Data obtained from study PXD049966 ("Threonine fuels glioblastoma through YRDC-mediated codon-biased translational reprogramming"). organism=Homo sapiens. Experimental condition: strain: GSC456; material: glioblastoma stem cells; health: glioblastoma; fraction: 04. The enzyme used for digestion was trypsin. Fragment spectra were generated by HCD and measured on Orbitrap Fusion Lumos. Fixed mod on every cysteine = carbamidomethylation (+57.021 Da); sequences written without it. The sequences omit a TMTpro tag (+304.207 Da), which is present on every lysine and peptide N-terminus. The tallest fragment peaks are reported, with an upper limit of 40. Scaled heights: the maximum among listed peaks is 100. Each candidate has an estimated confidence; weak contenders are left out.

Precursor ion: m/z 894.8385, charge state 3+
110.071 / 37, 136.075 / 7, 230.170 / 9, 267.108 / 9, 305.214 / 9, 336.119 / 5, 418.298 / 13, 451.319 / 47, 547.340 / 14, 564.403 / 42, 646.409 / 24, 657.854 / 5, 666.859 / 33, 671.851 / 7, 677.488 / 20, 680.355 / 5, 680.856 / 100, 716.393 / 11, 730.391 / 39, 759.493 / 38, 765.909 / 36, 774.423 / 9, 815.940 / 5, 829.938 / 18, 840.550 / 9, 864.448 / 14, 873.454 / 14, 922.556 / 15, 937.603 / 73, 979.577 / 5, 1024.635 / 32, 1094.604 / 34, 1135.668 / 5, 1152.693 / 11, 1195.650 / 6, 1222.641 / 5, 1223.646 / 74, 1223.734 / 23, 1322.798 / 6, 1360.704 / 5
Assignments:
| m/z | ion |
|---|---|
| 110.071 | immonium H |
| 136.075 | immonium Y |
| 267.108 | internal EH |
| 305.214 | tag ion |
| 336.119 | internal YGD |
| 418.298 | b1+ |
| 451.319 | y1+ |
| 547.340 | b2+ |
| 564.403 | y2+ |
| 646.409 | b3+ |
| 671.851 | b9-H2O++ |
| 677.488 | y3+ |
| 680.856 | b9++ |
| 730.391 | b10++ |
| 759.493 | b4+ |
| 765.909 | b11++ |
| 829.938 | b12++ |
| 840.550 | y4+ |
| 864.448 | b13-H2O++ |
| 873.454 | b13++ |
| 922.556 | b5+ |
| 937.603 | y5+ |
| 979.577 | b6+ |
| 1024.635 | y6+ |
| 1094.604 | b7+ |
| 1135.668 | y7-NH3+ |
| 1152.693 | y7+ |
| 1195.650 | a8+ |
| 1223.646 | b8+ |
| 1223.734 | y8+ |
| 1322.798 | y9+ |
| 1360.704 | b9+ |
Peptide: IEVLYGDEHVAQSPYILK (confidence 0.99)
Mods: only the fixed ones
Cleavages seen: 17 of 17